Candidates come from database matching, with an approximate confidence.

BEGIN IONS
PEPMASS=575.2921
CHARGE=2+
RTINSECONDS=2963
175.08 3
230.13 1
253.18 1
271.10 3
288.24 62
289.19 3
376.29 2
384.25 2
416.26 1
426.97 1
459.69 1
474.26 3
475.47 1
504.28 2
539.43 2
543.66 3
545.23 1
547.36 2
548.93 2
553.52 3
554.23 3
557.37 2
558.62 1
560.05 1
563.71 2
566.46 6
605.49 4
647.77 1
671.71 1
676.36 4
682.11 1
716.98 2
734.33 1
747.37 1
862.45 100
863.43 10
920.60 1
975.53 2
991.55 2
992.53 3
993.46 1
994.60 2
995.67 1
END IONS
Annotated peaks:
y1 +R	175.08
y2 +I	288.24
y4 +AD	474.26
y7 +EME	863.43
b4	676.36
b6 +AD	862.45
b7 +I	975.53
parent-H2O++	566.46
Candidates: {"[TMT6plex]-GEMEADIR": "99%"}
Mods: a TMT 6/10/11-plex tag on the N-terminus
Formula: C44[13C]4H81N12[15N]O17S
Error: -0.2 ppm
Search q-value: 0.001
From protein: MAGUK p55 subfamily member 2 (Mpp2, Q9WV34)
Protein positions: 405-412
Taxon: Mus musculus

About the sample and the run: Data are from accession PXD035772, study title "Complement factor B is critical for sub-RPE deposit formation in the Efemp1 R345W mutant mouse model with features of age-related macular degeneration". Organism: Mus musculus. The proteins had been digested by trypsin. Tandem mass spectra were obtained on Orbitrap Fusion Lumos by means of CID fragmentation. Low-resolution MS/MS; allow 0.5 m/z on fragment masses.